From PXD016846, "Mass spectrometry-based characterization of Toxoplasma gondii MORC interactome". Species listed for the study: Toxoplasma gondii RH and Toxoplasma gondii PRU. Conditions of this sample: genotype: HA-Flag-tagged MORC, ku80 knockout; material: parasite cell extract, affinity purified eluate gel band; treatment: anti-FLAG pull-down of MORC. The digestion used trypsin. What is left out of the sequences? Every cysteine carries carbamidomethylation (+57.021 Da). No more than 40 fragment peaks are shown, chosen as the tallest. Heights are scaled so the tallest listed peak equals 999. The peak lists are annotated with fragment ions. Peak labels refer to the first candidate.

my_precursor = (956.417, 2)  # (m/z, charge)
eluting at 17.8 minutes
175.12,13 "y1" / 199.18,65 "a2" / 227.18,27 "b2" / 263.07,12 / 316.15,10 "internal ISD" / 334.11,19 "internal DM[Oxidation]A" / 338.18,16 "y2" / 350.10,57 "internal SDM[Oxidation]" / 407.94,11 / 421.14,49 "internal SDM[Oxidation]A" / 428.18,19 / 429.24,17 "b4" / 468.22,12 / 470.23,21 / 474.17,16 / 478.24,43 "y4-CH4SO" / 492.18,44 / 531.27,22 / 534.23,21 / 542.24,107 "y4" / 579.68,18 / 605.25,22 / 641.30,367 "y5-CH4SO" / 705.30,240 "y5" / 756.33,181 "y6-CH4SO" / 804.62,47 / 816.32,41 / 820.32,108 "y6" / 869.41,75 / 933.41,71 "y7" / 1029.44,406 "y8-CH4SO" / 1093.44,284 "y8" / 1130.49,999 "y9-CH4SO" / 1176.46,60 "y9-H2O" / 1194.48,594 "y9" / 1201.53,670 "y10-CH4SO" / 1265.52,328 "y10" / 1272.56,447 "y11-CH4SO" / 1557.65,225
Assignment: IISDM[Oxidation]AATCLDYGM[Oxidation]YR
Probability: 99%
PTMs: oxidation on M5 and oxidation on M14
Molecular formula: C80H126N20O28S3
Share of listed intensity explained: 90%
Cleavages seen: 11 of 15
Source protein: DnaK family protein (BN1205_070540, B9QLT2)
Protein positions: 173-188
Precursor neutral mass: 1910.819 Da